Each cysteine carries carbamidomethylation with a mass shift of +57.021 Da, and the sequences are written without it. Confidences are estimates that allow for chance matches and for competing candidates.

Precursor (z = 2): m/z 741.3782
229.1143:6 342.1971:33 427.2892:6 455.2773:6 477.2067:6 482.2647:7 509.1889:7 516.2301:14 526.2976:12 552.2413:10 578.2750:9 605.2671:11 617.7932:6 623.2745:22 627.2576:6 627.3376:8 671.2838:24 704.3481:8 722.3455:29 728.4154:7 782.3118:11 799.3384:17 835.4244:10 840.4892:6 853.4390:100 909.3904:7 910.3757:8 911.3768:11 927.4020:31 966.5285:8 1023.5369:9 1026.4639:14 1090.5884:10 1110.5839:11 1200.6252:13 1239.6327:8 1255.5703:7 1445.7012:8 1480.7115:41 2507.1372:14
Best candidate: LEESGLPETHSAVL (high, 99%)
Modifications: none | Calculated mass: 1480.7409 Da | Precursor error: +0.6 ppm | Matched intensity: 36% | Organism: Mus musculus | Measured neutral mass: 1480.742 Da | Stretches of unproven order: L1-E2, P7-E8, H10-L14
Fragment ions: 526.30: y5 | 627.34: y6 | 853.44: y8 | 966.53: y9 | 1023.54: y10 | 1110.58: y11 | 1239.63: y12 | 516.23: b5 | 835.42: y8-H2O | 552.24: int. PETHS | 623.27: int. PETHSA

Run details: The sample analysed here came from Mus musculus. The sample: material: sperm from caudal epididymis; time: 8 weeks old; multiplexed genotypes: Tmem232 knockout and wild type. Digestion of the proteins employed trypsin. The instrument was timsTOF Pro. Peaks come from MaxQuant's processed lists, in which most multiply charged fragments are given as 1+.